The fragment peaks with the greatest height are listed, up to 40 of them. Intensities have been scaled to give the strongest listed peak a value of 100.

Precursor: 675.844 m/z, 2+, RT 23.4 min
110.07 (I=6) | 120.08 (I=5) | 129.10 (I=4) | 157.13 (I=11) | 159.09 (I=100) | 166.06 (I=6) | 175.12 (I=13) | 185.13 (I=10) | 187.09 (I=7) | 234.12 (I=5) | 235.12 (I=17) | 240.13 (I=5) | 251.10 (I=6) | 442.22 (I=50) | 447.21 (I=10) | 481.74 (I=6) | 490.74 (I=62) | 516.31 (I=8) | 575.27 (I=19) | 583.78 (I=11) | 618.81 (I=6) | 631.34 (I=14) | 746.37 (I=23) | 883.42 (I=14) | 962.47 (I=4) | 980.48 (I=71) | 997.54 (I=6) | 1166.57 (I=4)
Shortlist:
1. ALWPHDDLVER | 99%
Mods: none; Calculated mass: 1349.6728 Da; Cleavages seen: 7 of 10; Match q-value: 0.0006; Neutral mass: 1349.673 Da
Peak labels:
  110.07 Imm-H
  157.13 a2+
  159.09 Imm-W
  175.12 y1+
  185.13 b2+
  235.12 int PH
  442.22 y7++
  481.74 y8-H2O++
  490.74 y8++
  516.31 y4+
  575.27 y9-NH3++
  583.78 y9++
  631.34 y5+
  746.37 y6+
  883.42 y7+
  962.47 y8-H2O+
  980.48 y8+
  1166.57 y9+

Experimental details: Proteins briefly run into SDS-PAGE, excised as a single band, trypsin-digested; peptides analysed by LC-MS/MS on an Orbitrap Astral. Experimental condition: material: biological traces on historical clothing; extract: SDS-PAGE single band, trypsin digest. Proteins were digested with trypsin. Source instrument: Orbitrap Astral.